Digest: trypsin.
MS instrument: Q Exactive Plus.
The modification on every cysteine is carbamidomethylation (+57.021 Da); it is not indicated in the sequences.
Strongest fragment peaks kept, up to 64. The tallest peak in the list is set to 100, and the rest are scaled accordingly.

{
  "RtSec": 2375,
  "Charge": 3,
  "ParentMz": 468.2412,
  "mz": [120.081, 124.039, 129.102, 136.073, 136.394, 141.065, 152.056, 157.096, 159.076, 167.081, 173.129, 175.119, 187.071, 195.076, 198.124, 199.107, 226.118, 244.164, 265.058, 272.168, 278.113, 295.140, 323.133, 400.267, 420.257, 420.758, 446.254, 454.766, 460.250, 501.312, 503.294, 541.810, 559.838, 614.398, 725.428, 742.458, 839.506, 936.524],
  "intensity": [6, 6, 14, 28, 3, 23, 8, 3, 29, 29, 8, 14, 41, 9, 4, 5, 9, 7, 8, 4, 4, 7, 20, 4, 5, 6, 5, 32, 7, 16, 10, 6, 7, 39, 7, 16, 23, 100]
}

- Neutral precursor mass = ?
  (m/z − 1.00728) × 3 = 1401.702 Da.

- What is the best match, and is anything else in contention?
  GEIPS[+79.9663]PQLTRPK
Chance of being right: 99%

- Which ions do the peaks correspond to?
  y2 = 244.164; y3 = 400.267; y4 = 501.312; y5 = 614.398; y6 = 742.458; y7 = 839.506; y7^2 = 420.257; b2 = 187.071; y1-H2O = 129.102; y6-NH3 = 725.428; y8-H3PO4^2 = 454.766; y9-H3PO4^2 = 503.294; y10-H3PO4^2 = 559.838; a2 = 159.076; internal-PQ-CO = 198.124; internal-PQ = 226.118; internal-PS[+79.9663] = 265.058

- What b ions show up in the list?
  b2.